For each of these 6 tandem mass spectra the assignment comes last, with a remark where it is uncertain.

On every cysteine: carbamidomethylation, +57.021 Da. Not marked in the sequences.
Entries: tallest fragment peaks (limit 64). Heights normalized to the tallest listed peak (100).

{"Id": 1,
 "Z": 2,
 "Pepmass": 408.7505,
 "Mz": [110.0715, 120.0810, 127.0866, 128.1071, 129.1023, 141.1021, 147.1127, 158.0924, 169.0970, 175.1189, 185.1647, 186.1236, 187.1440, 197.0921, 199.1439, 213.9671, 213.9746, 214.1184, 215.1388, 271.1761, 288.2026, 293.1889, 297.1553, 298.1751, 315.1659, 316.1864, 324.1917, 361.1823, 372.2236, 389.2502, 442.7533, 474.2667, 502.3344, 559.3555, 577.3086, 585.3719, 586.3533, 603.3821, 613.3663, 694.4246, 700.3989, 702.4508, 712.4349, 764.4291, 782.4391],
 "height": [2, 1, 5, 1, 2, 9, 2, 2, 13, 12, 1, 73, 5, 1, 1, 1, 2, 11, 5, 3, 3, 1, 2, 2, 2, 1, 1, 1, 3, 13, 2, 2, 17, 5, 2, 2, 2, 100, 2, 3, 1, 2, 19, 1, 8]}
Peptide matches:
#1 NVTLTIR: 99%
What each peak is: {"y1-NH3+": 158.09, "y1+": 175.12, "a2+": 186.12, "internal TL-CO": 187.14, "b2-NH3+": 197.09, "b2+": 214.12, "internal TL": 215.14, "y2-NH3+": 271.18, "y2+": 288.20, "y5-H2O++": 293.19, "b3-H2O+": 297.16, "internal TLT-H2O": 298.18, "b3+": 315.17, "internal TLT": 316.19, "y3-NH3+": 372.22, "y3+": 389.25, "y4+": 502.33, "y5-H2O+": 585.37, "y5-NH3+": 586.35, "y5+": 603.38, "y6+": 702.45}

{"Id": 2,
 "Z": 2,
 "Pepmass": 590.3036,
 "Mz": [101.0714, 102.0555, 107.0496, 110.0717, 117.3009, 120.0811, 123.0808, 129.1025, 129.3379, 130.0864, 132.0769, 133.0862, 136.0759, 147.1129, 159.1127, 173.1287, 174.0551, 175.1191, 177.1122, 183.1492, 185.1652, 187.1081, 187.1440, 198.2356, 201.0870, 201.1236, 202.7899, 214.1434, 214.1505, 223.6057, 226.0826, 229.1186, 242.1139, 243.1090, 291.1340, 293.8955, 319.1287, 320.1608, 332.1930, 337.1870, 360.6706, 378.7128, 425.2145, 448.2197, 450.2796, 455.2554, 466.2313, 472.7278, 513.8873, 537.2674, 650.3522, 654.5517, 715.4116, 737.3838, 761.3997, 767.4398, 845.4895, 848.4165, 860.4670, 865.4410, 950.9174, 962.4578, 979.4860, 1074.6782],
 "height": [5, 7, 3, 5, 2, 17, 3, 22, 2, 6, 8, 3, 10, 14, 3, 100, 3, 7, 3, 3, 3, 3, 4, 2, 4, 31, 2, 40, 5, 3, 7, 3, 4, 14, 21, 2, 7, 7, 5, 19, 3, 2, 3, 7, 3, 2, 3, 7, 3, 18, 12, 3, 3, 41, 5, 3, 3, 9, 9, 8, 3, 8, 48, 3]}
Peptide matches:
#1 SLNQSLAEW[Trp->Kynurenin]K: 90%
What each peak is: {"immonium Q": 101.07, "immonium E": 102.06, "y1-H2O+": 129.10, "y1-NH3+": 130.09, "y1+": 147.11, "a2+": 173.13, "internal AE": 201.09, "b2+": 201.12, "internal NQ": 243.11, "y2-NH3+": 320.16, "y2+": 337.19, "b4-H2O+": 425.21, "y3-H2O+": 448.22, "y3+": 466.23, "y4+": 537.27, "y5+": 650.35, "y6+": 737.38, "y7-NH3+": 848.42, "y7+": 865.44, "y8-NH3+": 962.46, "y8+": 979.49}

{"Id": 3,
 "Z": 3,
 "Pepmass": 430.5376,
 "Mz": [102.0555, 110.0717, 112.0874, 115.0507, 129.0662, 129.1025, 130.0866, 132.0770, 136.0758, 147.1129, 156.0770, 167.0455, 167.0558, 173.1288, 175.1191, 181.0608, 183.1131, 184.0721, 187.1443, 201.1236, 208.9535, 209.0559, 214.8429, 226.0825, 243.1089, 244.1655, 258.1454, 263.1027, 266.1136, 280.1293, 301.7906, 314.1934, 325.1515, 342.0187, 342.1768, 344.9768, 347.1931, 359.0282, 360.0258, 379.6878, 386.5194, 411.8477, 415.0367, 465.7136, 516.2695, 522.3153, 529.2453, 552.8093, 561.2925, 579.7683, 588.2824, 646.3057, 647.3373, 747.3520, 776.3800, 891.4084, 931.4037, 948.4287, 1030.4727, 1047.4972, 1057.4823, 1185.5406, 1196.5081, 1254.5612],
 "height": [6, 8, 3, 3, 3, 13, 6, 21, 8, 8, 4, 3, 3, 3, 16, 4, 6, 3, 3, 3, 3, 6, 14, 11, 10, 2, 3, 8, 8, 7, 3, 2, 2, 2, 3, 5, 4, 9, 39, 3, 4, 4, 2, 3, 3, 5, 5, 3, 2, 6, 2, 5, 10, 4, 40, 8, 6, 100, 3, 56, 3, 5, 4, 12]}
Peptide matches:
#1 NQVGDENW[Oxidation]RR: 75%
What each peak is: {"immonium E": 102.06, "immonium R-NH3": 112.09, "y1+": 175.12, "b2-NH3+": 226.08, "b2+": 243.11, "y2-NH3+": 314.19, "b3-NH3+": 325.15, "b3+": 342.18, "y5-H2O++": 379.69, "y7-H2O++": 465.71, "y3-NH3+": 516.27, "y9-NH3++": 579.77, "y9++": 588.28, "y4+": 647.34, "y5+": 776.38, "y6+": 891.41, "y7-NH3+": 931.40, "y7+": 948.43, "y8-NH3+": 1030.47, "y8+": 1047.50}

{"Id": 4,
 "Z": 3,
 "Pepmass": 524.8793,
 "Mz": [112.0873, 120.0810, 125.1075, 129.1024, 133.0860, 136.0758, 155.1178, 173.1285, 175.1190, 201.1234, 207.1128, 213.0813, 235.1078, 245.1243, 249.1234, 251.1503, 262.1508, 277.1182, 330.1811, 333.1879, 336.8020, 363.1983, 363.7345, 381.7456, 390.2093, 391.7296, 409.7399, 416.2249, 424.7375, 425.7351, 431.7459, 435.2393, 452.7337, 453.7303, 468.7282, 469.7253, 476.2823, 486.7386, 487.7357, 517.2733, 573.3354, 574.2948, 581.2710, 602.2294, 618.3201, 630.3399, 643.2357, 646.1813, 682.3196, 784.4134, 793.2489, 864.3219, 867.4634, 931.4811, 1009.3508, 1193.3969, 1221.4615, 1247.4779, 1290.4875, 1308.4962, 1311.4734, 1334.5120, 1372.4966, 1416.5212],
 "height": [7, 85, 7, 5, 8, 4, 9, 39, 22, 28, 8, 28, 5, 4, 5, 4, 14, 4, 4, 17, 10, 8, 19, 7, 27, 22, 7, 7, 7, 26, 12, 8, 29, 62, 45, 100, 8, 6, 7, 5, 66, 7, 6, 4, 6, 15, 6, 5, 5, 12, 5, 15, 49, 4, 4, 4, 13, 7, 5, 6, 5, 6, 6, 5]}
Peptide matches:
#1 LSFEDFVTM[Oxidation]TASR with an iron(III) ion in place of three protons (+52.911 Da) (unlocalised): 75%
What each peak is: {"immonium R-NH3": 112.09, "immonium F": 120.08, "a2+": 173.13, "y1+": 175.12, "b2+": 201.12, "y2-NH3+": 245.12, "y2+": 262.15, "b3-H2O+": 330.18, "y3+": 333.19, "y4-H2O+": 416.22, "y5-CH4SO+": 517.27, "y5+": 581.27, "y6-CH4SO+": 618.32, "y6+": 682.32, "b11-CH4SO+": 1247.48, "b11+": 1311.47, "b12-CH4SO+": 1334.51, "y11+": 1372.50}

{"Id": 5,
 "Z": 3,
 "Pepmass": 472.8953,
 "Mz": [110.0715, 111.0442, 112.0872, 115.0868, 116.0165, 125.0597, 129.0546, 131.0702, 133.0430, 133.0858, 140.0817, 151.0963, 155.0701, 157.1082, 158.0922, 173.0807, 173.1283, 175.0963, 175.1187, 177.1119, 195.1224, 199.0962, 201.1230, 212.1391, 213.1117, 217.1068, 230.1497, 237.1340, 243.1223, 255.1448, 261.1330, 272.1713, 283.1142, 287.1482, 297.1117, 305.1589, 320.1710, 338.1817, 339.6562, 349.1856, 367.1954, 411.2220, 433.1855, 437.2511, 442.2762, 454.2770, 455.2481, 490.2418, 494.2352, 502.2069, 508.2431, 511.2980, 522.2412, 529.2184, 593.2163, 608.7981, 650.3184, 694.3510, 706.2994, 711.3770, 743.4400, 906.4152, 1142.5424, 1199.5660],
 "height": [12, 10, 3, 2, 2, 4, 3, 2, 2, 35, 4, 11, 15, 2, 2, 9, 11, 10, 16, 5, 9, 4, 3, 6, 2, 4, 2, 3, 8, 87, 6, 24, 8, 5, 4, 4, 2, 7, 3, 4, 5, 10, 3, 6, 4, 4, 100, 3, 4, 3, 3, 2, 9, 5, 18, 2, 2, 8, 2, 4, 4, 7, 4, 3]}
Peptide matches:
#1 M[Oxidation]RECISIHVGQA: 90%
What each peak is: {"immonium H": 110.07, "immonium R-NH3": 112.09, "immonium C(cam)": 133.04, "b4++": 297.11, "b3+": 433.19, "y5-NH3+": 494.24, "b8++": 522.24, "b4-CH4SO+": 529.22, "b4+": 593.22, "y7-NH3+": 694.35, "b5+": 706.30, "y7+": 711.38, "b7+": 906.42, "b9+": 1142.54, "b10+": 1199.57}

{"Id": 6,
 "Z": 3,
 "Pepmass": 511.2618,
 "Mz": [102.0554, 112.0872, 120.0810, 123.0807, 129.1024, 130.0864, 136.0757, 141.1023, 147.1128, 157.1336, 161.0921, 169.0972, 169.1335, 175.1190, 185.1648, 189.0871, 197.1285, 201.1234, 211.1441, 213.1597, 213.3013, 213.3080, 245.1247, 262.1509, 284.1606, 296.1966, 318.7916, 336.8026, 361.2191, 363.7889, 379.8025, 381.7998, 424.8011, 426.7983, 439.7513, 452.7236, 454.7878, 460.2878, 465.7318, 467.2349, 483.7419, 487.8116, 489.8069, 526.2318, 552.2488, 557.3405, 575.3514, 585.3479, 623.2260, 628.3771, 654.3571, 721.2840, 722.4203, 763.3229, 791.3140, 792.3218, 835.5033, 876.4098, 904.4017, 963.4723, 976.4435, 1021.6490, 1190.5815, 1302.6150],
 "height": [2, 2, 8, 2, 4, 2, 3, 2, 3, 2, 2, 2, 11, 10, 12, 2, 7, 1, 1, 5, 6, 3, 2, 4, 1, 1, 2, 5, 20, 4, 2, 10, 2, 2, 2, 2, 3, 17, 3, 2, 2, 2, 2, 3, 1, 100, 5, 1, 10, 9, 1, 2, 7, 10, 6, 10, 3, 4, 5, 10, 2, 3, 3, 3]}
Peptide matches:
#1 VLELDPALAPVVSR with an iron(III) ion in place of three protons (+52.911 Da); the site is not settled: 90%
What each peak is: {"immonium E": 102.06, "immonium R-NH3": 112.09, "internal PA-CO": 141.10, "internal PA": 169.10, "internal PV-CO": 169.13, "y1+": 175.12, "a2+": 185.16, "internal PV": 197.13, "b2+": 213.16, "y2-NH3+": 245.12, "y2+": 262.15, "internal PVV": 296.20, "y3+": 361.22, "y4+": 460.29, "y5+": 557.34, "b5+": 623.23, "y6+": 628.38, "a7+": 763.32, "b7+": 791.31, "a8+": 876.41, "b8+": 904.40, "y11+": 1190.58}

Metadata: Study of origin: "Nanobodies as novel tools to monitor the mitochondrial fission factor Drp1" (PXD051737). The sample is from Homo sapiens. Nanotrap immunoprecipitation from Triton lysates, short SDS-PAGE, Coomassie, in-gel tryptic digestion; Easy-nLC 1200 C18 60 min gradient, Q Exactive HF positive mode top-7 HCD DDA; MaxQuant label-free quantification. Proteins were proteolysed with trypsin. Measurements were performed with Q Exactive HF as the instrument. Peaks come from MaxQuant's processed lists, in which most multiply charged fragments are given as 1+.